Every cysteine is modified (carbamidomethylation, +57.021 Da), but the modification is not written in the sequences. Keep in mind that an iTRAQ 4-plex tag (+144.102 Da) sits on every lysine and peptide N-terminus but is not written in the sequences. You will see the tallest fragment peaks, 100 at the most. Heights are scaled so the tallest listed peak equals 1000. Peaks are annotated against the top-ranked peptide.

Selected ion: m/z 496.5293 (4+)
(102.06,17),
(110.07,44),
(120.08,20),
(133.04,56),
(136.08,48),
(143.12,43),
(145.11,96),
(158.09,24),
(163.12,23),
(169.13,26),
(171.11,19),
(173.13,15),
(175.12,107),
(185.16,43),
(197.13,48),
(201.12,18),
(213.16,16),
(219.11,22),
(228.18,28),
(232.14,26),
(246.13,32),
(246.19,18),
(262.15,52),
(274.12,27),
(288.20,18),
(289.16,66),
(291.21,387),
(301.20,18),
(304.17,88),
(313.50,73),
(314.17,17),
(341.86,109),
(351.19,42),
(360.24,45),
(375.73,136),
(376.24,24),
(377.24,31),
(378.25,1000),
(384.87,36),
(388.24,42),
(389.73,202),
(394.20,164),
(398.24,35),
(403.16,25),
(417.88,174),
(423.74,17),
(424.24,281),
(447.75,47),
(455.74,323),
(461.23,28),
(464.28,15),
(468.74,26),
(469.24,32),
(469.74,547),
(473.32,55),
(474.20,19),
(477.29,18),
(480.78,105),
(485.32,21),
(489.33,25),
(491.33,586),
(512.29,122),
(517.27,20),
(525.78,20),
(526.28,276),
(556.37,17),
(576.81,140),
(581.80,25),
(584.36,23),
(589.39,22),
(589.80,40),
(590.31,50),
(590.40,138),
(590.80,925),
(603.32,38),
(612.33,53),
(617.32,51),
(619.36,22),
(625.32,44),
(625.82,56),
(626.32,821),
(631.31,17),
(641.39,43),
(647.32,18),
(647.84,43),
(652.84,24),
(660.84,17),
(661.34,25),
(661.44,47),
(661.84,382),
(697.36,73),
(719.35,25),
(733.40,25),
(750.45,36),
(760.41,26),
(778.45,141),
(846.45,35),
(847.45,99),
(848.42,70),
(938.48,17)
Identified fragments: y1 291.21 | y2 378.25 | y3 491.33 | y4 590.40 | y5 661.44 | b1 232.14 | b2 388.24 | b4 584.36 | b5 641.39 | b6 778.45 | b6^2 389.73 | b7 938.48 | b7^2 469.74 | b7^3 313.50 | b8^2 526.28 | b8^3 351.19 | b9^2 590.80 | b9^3 394.20 | b10^2 626.32 | b10^3 417.88 | b11^2 661.84 | b12^2 697.36 | y2-H2O 360.24 | y3-H2O 473.32 | b7-NH3^2 461.23 | b8-H2O^2 517.27 | b9-H2O^2 581.80 | b10-H2O^2 617.32 | b11-H2O^2 652.84 | a4 556.37 | a6 750.45 | int. AV-CO 143.12 | int. PV-CO 169.13 | int. AV 171.11 | int. LS-CO 173.13 | int. VL-CO 185.16 | int. PV 197.13 | int. LS 201.12 | int. VL 213.16 | int. CL-CO 246.13 | int. CL 274.12 | int. LEA 314.17 | int. CLE 403.16 | int. CLEA 474.20 | imm(E) 102.06 | imm(H) 110.07 | imm(C(cam)) 133.04 | cleaved tag 145.11
Putative IDs:
#1 SRPVGHCLEAAAVLSK [very strong]
Cleavages seen: 14 of 15; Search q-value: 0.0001; Source protein: Pyruvate dehydrogenase E1 component subunit beta, mitochondrial (Pdhb, Q9D051); Specificity: one end was not made by the enzyme; Residues the ladder does not order: P3-V4

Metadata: The sample was obtained from Mus musculus. Sample details: material: sperm; itraq mix: Cmtm4 knockout and wild type. Digestion was done with trypsin. Source instrument: Q Exactive.